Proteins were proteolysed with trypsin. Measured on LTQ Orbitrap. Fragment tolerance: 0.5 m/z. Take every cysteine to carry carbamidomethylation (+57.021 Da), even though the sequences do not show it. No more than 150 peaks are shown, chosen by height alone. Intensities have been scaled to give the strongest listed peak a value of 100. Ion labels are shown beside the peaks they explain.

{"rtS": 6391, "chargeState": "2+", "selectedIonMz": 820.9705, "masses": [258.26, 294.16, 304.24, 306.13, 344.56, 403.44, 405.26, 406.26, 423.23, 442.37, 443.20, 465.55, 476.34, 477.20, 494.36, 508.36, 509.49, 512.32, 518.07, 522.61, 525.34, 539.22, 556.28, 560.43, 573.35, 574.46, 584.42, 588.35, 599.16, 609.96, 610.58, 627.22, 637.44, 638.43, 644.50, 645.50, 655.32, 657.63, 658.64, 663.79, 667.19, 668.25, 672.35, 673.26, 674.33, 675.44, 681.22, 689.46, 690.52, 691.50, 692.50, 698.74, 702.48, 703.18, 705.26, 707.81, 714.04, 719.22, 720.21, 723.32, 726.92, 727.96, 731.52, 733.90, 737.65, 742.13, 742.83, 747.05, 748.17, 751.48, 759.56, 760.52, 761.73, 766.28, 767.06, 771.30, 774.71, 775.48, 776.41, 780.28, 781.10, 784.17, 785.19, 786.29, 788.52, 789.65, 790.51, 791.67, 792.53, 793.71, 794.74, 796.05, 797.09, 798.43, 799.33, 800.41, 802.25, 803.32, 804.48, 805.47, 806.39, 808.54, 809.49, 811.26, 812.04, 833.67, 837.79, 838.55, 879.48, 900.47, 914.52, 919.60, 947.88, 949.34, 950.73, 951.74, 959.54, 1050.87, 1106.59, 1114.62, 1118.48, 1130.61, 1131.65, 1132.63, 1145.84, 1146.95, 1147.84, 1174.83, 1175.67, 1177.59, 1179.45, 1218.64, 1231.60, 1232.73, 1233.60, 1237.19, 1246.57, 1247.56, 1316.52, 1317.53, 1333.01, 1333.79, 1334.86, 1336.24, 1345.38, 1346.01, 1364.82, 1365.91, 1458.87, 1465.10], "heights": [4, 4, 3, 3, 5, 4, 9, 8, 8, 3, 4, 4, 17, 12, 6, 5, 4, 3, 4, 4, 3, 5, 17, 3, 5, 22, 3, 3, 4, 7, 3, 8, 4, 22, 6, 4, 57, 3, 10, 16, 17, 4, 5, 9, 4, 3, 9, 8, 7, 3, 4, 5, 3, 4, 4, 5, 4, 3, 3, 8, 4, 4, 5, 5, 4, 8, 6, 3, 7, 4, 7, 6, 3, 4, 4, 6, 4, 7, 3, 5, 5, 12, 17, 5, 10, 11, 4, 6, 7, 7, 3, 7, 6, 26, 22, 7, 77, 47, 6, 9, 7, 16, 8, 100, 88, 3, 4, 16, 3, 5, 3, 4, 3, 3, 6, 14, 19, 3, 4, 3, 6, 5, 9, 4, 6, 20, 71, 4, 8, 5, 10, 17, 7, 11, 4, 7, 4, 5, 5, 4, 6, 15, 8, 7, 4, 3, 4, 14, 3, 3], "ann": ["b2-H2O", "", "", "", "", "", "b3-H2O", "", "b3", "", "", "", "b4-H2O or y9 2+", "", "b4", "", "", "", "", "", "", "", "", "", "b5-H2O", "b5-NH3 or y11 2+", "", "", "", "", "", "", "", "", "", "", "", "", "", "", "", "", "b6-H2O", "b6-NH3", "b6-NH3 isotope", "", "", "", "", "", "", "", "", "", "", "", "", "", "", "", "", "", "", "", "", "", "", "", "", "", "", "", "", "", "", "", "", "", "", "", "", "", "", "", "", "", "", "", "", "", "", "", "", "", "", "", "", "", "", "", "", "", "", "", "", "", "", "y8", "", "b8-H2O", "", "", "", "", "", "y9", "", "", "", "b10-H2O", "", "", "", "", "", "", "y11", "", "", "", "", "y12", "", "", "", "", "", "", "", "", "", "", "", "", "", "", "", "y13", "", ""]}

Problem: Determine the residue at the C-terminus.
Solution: Lysine [K].

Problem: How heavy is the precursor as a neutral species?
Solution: Evaluating 2 × (m/z − 1.00728) gives 1639.926 Da.

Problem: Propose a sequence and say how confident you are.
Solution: QFFAPVIDITTLAAK(+6) [99%]